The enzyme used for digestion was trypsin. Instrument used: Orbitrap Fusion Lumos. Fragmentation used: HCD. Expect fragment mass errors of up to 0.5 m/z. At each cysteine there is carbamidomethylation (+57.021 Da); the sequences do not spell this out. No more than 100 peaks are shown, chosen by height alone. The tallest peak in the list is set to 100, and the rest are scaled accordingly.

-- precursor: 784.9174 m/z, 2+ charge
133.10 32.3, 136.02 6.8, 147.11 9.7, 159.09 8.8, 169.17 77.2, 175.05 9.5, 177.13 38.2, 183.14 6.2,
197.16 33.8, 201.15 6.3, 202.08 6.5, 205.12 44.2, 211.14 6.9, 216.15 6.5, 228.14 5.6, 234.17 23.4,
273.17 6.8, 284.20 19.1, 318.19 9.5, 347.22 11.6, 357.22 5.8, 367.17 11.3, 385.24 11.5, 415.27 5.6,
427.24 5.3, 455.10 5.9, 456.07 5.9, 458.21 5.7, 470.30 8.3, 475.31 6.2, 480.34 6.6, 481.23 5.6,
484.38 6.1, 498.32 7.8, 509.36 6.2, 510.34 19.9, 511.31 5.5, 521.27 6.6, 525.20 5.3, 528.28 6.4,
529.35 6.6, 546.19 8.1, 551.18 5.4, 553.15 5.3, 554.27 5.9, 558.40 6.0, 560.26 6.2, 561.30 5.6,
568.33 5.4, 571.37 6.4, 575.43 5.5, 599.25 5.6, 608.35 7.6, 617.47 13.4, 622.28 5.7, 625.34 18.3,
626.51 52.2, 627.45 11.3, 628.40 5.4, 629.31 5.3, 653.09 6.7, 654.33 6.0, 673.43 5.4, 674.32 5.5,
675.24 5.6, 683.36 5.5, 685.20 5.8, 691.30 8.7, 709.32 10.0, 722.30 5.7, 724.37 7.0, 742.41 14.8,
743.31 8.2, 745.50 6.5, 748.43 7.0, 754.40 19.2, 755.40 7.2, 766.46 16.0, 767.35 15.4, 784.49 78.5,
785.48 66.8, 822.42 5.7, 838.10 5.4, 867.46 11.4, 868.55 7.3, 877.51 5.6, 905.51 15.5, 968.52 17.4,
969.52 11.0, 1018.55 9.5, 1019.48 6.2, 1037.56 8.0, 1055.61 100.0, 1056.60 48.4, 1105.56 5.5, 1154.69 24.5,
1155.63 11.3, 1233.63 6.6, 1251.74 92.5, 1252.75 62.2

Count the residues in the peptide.
14 amino acid residues.

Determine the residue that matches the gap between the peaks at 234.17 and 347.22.
The difference is 113.05, which corresponds to leucine or isoleucine (L/I), residue mass 113.08.

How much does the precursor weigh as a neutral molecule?
1567.820 Da, calculated as (m/z − 1.00728) × 2.

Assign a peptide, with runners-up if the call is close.
GFIPVSTLEDYISK
P(correct): 0.99

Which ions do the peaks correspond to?
immonium Y	136.02
y1	147.11
a2	177.13
b2	205.12
y2-H2O	216.15
y2	234.17
b3	318.19
y3	347.22
b4	415.27
y4	510.34
y4 13C	511.31
y9++	528.28
y5-NH3	608.35
y11-H2O++	617.47
y5	625.34
y11++	626.51
y6	754.40
y6 13C	755.40
y7	867.46
y7 13C	868.55
y8	968.52
y8 13C	969.52
y9-H2O	1037.56
y9	1055.61
y9 13C	1056.60
y10	1154.69
y10 13C	1155.63
y11-H2O	1233.63
y11	1251.74
y11 13C	1252.75

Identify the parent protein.
J domain-containing protein (Tb11.02.2460, Q385T3), residues 137 to 150.

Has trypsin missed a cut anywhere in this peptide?
No missed cleavages.